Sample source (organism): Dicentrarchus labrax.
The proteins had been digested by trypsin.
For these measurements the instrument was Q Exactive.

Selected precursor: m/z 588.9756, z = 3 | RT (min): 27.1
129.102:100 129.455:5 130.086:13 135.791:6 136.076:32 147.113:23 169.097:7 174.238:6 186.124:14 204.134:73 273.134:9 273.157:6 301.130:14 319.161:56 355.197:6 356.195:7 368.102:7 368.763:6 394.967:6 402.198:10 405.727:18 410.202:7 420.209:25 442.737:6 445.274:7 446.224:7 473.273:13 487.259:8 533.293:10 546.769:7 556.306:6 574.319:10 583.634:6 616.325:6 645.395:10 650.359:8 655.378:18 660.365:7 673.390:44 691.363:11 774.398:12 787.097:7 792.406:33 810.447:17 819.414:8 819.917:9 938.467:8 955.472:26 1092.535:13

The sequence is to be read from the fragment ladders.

For the precursor at m/z 588.9756 in charge state 3+, the neutral mass is 1763.905 Da.

Starting from water plus a proton (19.018), the y series reads from the C-terminus:
y1 147.113: +128.095 = K
y2 204.134: +57.021 = G
y3 319.161: +115.027 = tentatively D
y4 420.209: +101.048 = T
y5 533.293: +113.084 = L/I
y7 691.363: +158.070 = a mass that would fit A + S, or G + T
y8 792.406: +101.043 = T
y9 955.472: +163.066 = Y
y10 1092.535: +137.063 = H
The last y ion falls 672.38 short of MH+, which corresponds to a gap, left open

b ions, from the N-terminus, starting at a proton (1.007):
b2 186.124: +185.117 = a mass that would fit G + K
b3 273.157: +87.033 = S
b5 473.273: +200.116 = a mass that would fit L/I + S, or T + V
b6 574.319: +101.046 = T
b7 673.390: +99.071 = V
b8 810.447: +137.057 = H

Together the steps give <gap 185.117>S<gap 200.116>TVHYT<gap 158.070>LT<gap 115.027>GK, with each open stretch written as its mass. Leu and Ile weigh the same, so both are written L.

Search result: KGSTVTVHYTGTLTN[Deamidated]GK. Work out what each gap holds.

KG weighs 185.116, for the gap of 185.117.
TV weighs 200.116, for the gap of 200.116.
GT weighs 158.069, for the gap of 158.070.
N[Deamidated] weighs 115.027, for the gap of 115.027.
Calculated mass 1763.905 Da; observed 1763.905 Da.

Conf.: 99%
Peak assignments:
- 147.113: y1
- 204.134: y2
- 319.161: y3
- 420.209: y4
- 533.293: y5
- 691.363: y7
- 792.406: y8
- 955.472: y9
- 1092.535: y10
- 546.769: y10++
- 186.124: b2
- 273.157: b3
- 473.273: b5
- 574.319: b6
- 673.390: b7
- 810.447: b8
- 405.727: b8++
- 487.259: b9++
- 129.102: y1-H2O
- 130.086: y1-NH3
- 402.198: y4-H2O
- 616.325: y6-H2O
- 774.398: y8-H2O
- 169.097: b2-NH3
- 356.195: b4-H2O
- 556.306: b6-H2O
- 655.378: b7-H2O
- 445.274: a5
- 645.395: a7
- 273.134: HY-CO internal
- 301.130: HY internal
- 136.076: immonium Y